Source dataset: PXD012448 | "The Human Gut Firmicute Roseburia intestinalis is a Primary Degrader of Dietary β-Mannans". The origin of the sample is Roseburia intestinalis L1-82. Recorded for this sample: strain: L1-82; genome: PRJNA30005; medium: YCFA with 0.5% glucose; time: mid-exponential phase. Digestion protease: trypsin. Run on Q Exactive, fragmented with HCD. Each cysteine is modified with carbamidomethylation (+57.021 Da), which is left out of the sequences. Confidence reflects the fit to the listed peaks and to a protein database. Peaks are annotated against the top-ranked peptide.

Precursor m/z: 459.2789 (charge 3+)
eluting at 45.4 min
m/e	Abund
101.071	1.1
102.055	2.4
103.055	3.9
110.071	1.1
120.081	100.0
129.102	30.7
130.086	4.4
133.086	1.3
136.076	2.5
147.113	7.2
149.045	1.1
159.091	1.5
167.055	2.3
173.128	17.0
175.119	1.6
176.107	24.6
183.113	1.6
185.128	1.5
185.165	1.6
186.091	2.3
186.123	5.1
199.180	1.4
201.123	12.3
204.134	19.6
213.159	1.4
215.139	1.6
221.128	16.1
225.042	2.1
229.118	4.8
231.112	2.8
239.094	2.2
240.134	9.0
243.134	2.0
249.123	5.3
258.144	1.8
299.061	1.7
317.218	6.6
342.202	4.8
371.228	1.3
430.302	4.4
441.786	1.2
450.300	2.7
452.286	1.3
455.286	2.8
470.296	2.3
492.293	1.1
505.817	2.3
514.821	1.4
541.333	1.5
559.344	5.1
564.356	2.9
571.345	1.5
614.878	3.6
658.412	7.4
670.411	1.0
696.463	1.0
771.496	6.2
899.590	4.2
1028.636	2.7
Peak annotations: 147.113 (y1), 204.134 (y2), 317.218 (y3), 430.302 (y4), 559.344 (y5), 658.412 (y6), 771.496 (y7), 899.590 (y8), 450.300 (y8^2), 1028.636 (y9), 514.821 (y9^2), 564.356 (y10^2), 614.878 (y11^2), 249.123 (b2), 129.102 (y1-H2O), 130.086 (y1-NH3), 186.123 (y2-H2O), 541.333 (y5-H2O), 441.786 (y8-NH3^2), 505.817 (y9-H2O^2), 231.112 (b2-H2O), 221.128 (a2), 173.128 (internal-TV-CO), 183.113 (internal-TV-H2O), 185.165 (internal-LV-CO), 201.123 (internal-TV), 213.159 (internal-LV), 215.139 (internal-EL-CO), 229.118 (internal-VE), 240.134 (internal-EK-H2O), 243.134 (internal-EL), 258.144 (internal-EK), 342.202 (internal-LVE), 371.228 (internal-EKL), 455.286 (internal-LVEL), 470.296 (internal-VEKL), 102.055 (immonium E), 120.081 (immonium F)
Proposed peptide: FTVEKLVELIGK
Est. probability: 99%
Mods: none; Chemical formula: C65H110N14O18; Error: +1.9 ppm; Share of listed intensity explained: 84%; Backbone bonds with an ion: 11 of 11; Protein match: Protein phosphatase 2C (stp_1, C7GGW2); Position in protein: 52-63; Species: Roseburia intestinalis; Observed mass: 1374.815 Da